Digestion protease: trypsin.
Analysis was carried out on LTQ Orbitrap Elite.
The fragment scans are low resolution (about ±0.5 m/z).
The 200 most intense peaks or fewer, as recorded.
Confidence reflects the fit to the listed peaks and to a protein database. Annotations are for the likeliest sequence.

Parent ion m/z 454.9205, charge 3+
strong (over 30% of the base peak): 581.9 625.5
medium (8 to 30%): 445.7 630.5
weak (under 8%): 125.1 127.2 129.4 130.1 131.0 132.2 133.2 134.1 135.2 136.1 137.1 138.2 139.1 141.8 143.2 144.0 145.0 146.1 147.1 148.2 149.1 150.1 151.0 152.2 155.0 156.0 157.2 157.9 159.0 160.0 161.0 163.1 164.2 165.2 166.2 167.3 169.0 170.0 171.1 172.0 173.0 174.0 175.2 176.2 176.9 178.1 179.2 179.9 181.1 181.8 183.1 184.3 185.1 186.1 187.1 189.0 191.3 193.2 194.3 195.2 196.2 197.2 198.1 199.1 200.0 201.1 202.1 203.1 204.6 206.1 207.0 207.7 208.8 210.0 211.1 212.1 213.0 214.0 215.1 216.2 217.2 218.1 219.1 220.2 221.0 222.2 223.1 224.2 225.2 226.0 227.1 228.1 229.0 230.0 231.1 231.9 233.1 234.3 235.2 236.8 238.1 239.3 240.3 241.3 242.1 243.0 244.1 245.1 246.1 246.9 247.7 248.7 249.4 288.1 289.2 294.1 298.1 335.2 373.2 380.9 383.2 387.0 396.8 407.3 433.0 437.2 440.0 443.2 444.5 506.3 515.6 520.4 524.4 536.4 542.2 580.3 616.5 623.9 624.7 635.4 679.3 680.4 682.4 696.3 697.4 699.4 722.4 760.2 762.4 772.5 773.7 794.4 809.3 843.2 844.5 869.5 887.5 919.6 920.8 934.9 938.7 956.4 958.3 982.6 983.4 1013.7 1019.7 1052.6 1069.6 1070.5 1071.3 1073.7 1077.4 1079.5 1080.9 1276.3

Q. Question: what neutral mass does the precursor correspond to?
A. By the relation M = (m/z − 1.00728) × 3, M is 1361.740 Da.

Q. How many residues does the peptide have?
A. A total of 11 residues.

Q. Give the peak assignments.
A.
mz,ion
173.0,a2
201.1,b2
387.0,y6 2+
407.3,y3
524.4,y8 2+
581.9,y9 2+
616.5,y10-H2O 2+
625.5,y10 2+
635.4,y5

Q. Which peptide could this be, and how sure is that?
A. LSDQFHDILIR[+6.0201] (confident)

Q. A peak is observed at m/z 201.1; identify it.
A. Ion b2 is the peak at m/z 201.1: the first 2 residues (LS), charge 1+.